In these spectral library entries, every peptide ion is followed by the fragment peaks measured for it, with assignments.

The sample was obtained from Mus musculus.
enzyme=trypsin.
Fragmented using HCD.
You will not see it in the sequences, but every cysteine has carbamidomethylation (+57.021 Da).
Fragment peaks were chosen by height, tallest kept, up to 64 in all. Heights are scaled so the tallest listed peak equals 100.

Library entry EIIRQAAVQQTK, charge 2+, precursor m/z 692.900
	101.0714=49 = imm Q
	120.0810=8
	129.0658=7
	129.1024=72 = y1-H2O
	130.0863=38 = y1-NH3
	141.0657=8
	146.0925=7
	147.1128=62 = y1
	184.1081=6
	197.1286=7
	204.1346=14
	212.1028=14 = QT-H2O internal
	213.0872=6
	213.1234=10
	215.1390=35 = a2
	228.1342=13 = VQ internal
	230.1137=6 = QT internal
	230.1500=18 = y2-H2O
	239.1137=12
	240.0974=12
	243.1339=15 = b2
	248.1605=56 = y2
	253.1661=7
	257.1242=13 = QQ internal
	291.1660=14
	341.1461=7
	341.1823=8
	347.2044=10 = b6-H2O++
	357.1553=7
	358.2080=24 = y3-H2O
	359.1922=31 = y3-NH3
	376.2186=15 = y3
	385.1505=12
	391.7298=8 = b7++
	469.2404=10
	486.2674=11 = y4-H2O
	487.2496=18 = y4-NH3
	504.2770=11 = y4
	512.3187=19 = b4
	616.2720=7
	640.3779=10 = b5
	674.3823=6 = y6
	675.3090=37
	683.4213=11 = a6
	683.8902=11 = prec-H2O++
	684.3831=14 = prec-NH3++
	711.4124=20 = b6
	754.4559=18 = a7
	764.4388=11 = b7-H2O
	765.4239=6 = b7-NH3
	782.4509=85 = b7
	853.5246=66 = a8
	863.5098=8 = b8-H2O
	880.5359=6
	881.5195=100 = b8
	898.5483=13
	981.5841=31 = a9
	1009.5785=75 = b9
	1026.6058=10
	1109.6438=27 = a10
	1137.6355=27 = b10
	1194.6705=6
	1210.6890=14 = a11
	1238.6780=9 = b11
Confidence: high

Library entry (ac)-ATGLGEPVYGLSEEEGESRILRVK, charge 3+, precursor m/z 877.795
	110.0716=2
	114.0554=4 = b1
	114.5624=4
	114.6181=4
	120.0812=2
	124.9550=2
	129.1026=5 = y1-H2O
	136.0758=5 = imm Y
	141.0659=5 = TG-H2O internal
	147.1130=3 = y1
	159.0766=2 = TG internal
	169.1338=14 = PV-CO internal
	171.1127=6 = GL internal
	173.1288=2 = LS-CO internal
	187.0716=5 = GE internal
	197.0923=24 = b2-H2O
	197.1287=6 = PV internal
	201.1237=2 = LS internal
	215.1029=2 = b2
	228.1345=5 = GLG internal
	244.1661=5
	254.1137=62 = b3-H2O
	272.1242=49 = b3
	284.1248=2 = GEP internal
	311.1719=2
	329.1821=5 = TGLG internal
	355.1984=2
	356.1811=2
	357.2132=2 = a4
	385.2085=13 = b4
	442.2293=8 = b5
	458.2256=4
	529.3279=4 = y9++
	658.3683=4 = y11++
	687.7054=2
	702.3588=4
	766.4052=5 = y13++
	822.9498=2 = y14++
	851.4618=18 = y15++
	868.9423=2
	869.4460=4
	871.5803=5 = y7
	908.4650=2
	924.4860=2 = y16-NH3++
	932.9935=17 = y16++
	958.4937=3
	967.0053=20
	982.5204=3 = y17++
	1022.0450=2 = y18-H2O++
	1022.5452=15 = y18-NH3++
	1030.9407=2
	1031.0529=100 = y18++
	1057.6407=4 = y9
	1060.0354=6
	1060.5337=10
	1086.5629=5 = y19-H2O++
	1095.5682=5 = y19++
	1115.0736=4 = y20-H2O++
	1115.5809=11 = y20-NH3++
	1124.0859=49 = y20++
	1169.6692=2 = y10-NH3
	1180.6246=2 = y21++
	1181.1241=5 = y21++ M+1
	1209.1300=4 = y22++
Confidence: high

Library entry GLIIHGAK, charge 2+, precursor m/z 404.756
	101.0714=2
	102.0554=2
	110.0717=32 = imm H
	116.0711=2
	120.0812=7
	124.1124=2
	129.1025=27 = y1-H2O
	130.0865=18 = y1-NH3
	131.1183=2
	136.0760=4
	141.0659=2
	143.1180=100 = a2
	147.1129=25 = y1
	166.0614=7
	167.0928=2 = HG-CO internal
	169.1337=16
	171.1130=17 = b2
	173.1288=2
	177.1026=2
	183.1131=2
	195.0880=23 = HG internal
	197.1286=2
	199.1808=16 = LI-CO internal
	201.1236=4 = y2-NH3
	206.6191=5 = y4++
	217.1372=5
	218.1501=5 = y2
	223.0827=2
	223.1555=3 = IH-CO internal
	227.1757=3 = LI internal
	234.1240=5
	234.1444=2
	239.1752=3
	240.1344=3
	244.0931=2
	248.1143=11
	251.1505=18 = IH internal
	258.1449=4 = y3-NH3
	260.1970=2
	263.1610=2 = y5++
	266.1249=14 = HGA internal
	270.1452=3
	275.1715=38 = y3
	276.1562=3
	279.1455=2
	284.1354=7
	284.1969=7 = b3
	308.1717=11 = IHG internal
	319.7034=5 = y6++
	336.1666=3
	346.2238=3
	351.2141=2
	364.2344=14 = IIH internal
	379.2088=9 = IHGA internal
	394.2198=10 = y4-H2O
	412.2305=54 = y4
	421.2566=6 = IIHG internal
	464.2984=2
	490.2775=6
	492.2930=5
	507.3050=2
	525.3149=33 = y5
	563.3035=3
	638.3987=22 = y6
Confidence: high

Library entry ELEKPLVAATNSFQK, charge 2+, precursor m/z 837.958
	101.0713=4 = imm Q
	101.1078=2 = imm K
	102.0554=15 = a1
	110.0715=3
	120.0811=14 = imm F
	129.1024=100 = y1-H2O
	130.0501=1
	130.0863=6 = y1-NH3
	130.6235=1
	130.6277=1
	136.0759=2
	147.1128=9 = y1
	165.1030=1
	171.1130=2 = VA internal
	183.1492=11 = PL-CO internal
	197.1286=18
	207.1127=1
	211.1443=16 = PL internal
	215.1391=37 = a2
	222.1240=8
	225.1234=16 = b2-H2O
	226.1184=1
	239.1501=2
	240.1342=72
	240.1466=2
	243.1340=22 = b2
	257.1604=7 = y2-H2O
	258.1449=21 = y2-NH3
	275.1710=7 = y2
	276.1346=4 = FQ internal
	285.1197=1 = TNS-H2O internal
	303.1299=2 = TNS internal
	310.2119=11 = PLV internal
	353.2189=1
	354.1656=2 = b3-H2O
	372.1768=5 = b3
	381.2502=7 = PLVA internal
	422.2390=5 = y3
	424.2918=2
	438.3076=1 = KPLV internal
	445.2061=2
	452.2860=4 = PLVAA internal
	509.2722=6 = y4
	519.6017=2
	535.3236=5
	606.2899=2 = y5-NH3
	623.3145=6 = y5
	652.3704=2 = y12++
	724.3629=12 = y6
	754.4113=1
	767.3771=1
	791.4668=1 = b7-H2O
	795.3983=10 = y7
	809.4721=2 = b7
	828.9506=2 = prec-H2O++
	848.4249=1 = y8-H2O
	849.4072=2 = y8-NH3
	866.4352=21 = y8
	878.4639=1
	965.5002=11 = y9
	1078.5875=4 = y10
	1157.6229=5 = y11-H2O
	1158.6176=5 = y11-NH3
	1175.6433=43 = y11
Confidence: high

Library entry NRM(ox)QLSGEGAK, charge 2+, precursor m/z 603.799
	101.0715=6 = imm Q
	102.0554=15 = imm E
	110.0718=16
	115.0870=4
	120.0812=17
	126.0550=4
	129.0661=4
	129.1026=89 = y1-H2O
	130.0865=67 = y1-NH3
	131.0817=4
	136.0758=4
	138.0551=10
	143.1180=4
	147.1130=91 = y1
	171.1133=4
	173.0923=6
	187.0717=14
	197.1289=3
	201.0873=5
	204.0869=5
	212.1033=4
	215.1393=5
	218.1502=16 = y2
	240.1342=5
	244.0935=4 = GEG internal
	244.1662=5
	254.1253=14 = b2-NH3
	257.1617=3 = y3-H2O
	258.1081=4 = EGA internal
	258.1453=11 = y3-NH3
	271.1512=11 = b2
	275.1712=41 = y3
	313.1144=4
	373.2082=11
	384.1552=4
	386.2034=5 = y4-H2O
	427.1594=3
	461.2352=15 = y5
	511.2556=5
	529.2727=14
	530.2589=3 = y6-H2O
	536.2841=4
	536.7608=5
	546.2448=5 = b4
	548.2668=6 = y6
	562.7965=3
	563.2860=15
	567.3356=14
	571.7994=100 = prec-CH4SO++
	595.3291=10 = b5-CH4SO
	661.3505=6 = y7
	682.3633=10 = b6-CH4SO
	739.3837=6 = b7-CH4SO
	746.3549=5 = b6
	772.3766=3 = y8-NH3
	832.4517=4
	840.4306=16
	868.4276=29 = b8-CH4SO
	872.4562=7
	897.4544=4
	925.4490=30 = b9-CH4SO
	932.4198=4 = b8
	968.4894=30
	996.4874=20 = b10-CH4SO
Confidence: high